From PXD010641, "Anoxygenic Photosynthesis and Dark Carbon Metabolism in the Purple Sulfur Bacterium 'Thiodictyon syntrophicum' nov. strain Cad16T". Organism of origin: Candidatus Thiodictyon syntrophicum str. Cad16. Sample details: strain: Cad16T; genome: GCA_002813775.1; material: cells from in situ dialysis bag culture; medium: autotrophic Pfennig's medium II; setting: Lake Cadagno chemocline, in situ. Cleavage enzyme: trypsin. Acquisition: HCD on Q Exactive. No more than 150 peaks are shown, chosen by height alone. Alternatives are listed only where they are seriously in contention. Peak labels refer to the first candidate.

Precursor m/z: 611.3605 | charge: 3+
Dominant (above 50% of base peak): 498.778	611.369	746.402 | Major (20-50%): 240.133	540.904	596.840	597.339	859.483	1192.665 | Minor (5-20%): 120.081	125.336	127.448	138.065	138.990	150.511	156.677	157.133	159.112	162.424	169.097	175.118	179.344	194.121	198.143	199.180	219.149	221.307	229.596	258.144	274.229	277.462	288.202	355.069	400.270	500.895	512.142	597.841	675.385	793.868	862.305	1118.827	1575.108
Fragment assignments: 175.118 y1+, 288.202 y2+, 746.402 y6+, 859.483 y7+, 498.778 y8++, 1192.665 y10+, 596.840 y10++, 258.144 b3+, 169.097 b2-H2O+, 240.133 b3-H2O+, 159.112 a2+, 597.339 y10++ isotope, 597.841 y10++ 2nd isotope
Candidate: VSAILGVPVHISIEEIR (confidence 0.90)
Modifications: none | Formula: C83H142N22O24 | Calculated monoisotopic mass: 1831.0567 Da | Error: +1.6 ppm | Intensity explained: 45% | Protein match: Small ribosomal subunit protein uS3 (rpsC, A0A2K8UDS3) | Species: Candidatus Thiodictyon | Observed mass: 1831.060 Da